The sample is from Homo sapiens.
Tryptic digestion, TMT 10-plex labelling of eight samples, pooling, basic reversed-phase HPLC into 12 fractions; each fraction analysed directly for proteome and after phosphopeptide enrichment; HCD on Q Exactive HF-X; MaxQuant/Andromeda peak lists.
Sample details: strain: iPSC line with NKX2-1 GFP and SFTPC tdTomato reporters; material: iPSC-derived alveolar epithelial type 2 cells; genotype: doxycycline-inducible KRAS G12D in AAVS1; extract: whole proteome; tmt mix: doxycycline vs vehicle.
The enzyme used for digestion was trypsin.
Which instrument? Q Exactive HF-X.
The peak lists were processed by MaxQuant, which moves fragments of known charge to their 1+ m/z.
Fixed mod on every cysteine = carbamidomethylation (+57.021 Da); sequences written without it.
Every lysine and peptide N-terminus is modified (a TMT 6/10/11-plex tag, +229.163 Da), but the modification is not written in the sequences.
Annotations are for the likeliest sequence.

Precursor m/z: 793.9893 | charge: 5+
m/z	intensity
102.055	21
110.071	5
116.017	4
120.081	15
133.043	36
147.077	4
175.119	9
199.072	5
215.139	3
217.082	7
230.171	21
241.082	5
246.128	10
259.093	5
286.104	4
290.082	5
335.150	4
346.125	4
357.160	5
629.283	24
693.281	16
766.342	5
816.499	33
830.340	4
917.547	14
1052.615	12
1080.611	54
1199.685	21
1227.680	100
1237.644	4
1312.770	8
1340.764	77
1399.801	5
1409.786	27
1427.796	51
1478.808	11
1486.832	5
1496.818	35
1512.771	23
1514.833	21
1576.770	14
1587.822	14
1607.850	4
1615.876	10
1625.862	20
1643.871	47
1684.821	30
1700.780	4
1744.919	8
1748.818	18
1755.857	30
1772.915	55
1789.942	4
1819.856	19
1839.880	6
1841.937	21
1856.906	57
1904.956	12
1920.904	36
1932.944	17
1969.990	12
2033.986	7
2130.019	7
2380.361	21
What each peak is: E immonium at 102.06 | H immonium at 110.07 | F immonium at 120.08 | C(cam) immonium at 133.04 | y1 at 175.12 | int DT-18 at 199.07 | int IT at 215.14 | int DT at 217.08 | whole tag at 230.17 | int EE-18 at 241.08 | int EE at 259.09 | int EC at 290.08 | y2 at 335.15 | int SEE at 346.13 | y5-64 at 629.28 | y5 at 693.28 | y6-64 at 766.34 | b3 at 816.50 | y6 at 830.34 | b4 at 917.55 | a5 at 1052.62 | b5 at 1080.61 | a6 at 1199.69 | b6 at 1227.68 | y8-64 at 1237.64 | a7 at 1312.77 | b7 at 1340.76 | a8 at 1399.80 | b8-18 at 1409.79 | b8 at 1427.80 | a9 at 1486.83 | b9-18 at 1496.82 | y10-64 at 1512.77 | b9 at 1514.83 | y10 at 1576.77 | a10 at 1615.88 | b10-18 at 1625.86 | b10 at 1643.87 | y12-64 at 1684.82 | a11 at 1744.92 | y12 at 1748.82 | y13-64 at 1755.86 | b11 at 1772.92 | y13 at 1819.86 | y14-64 at 1856.91 | a12 at 1904.96 | y14 at 1920.90 | b12 at 1932.94 | y15-64 at 1969.99 | y15 at 2033.99 | y16-64 at 2130.02
Assignment: NKDTYFLSSEECITAGDFQNKHPNM(ox)CR 99%
Mods: oxidation on M25 | Chemical formula: C161[13C]12H268N43[15N]3O54S3 | Monoisotopic mass: 3964.9115 Da | Mass error: -0.3 ppm | Share of listed intensity explained: 91% | Backbone bonds with an ion: 18 of 26 | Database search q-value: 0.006 | Precursor neutral mass: 3964.910 Da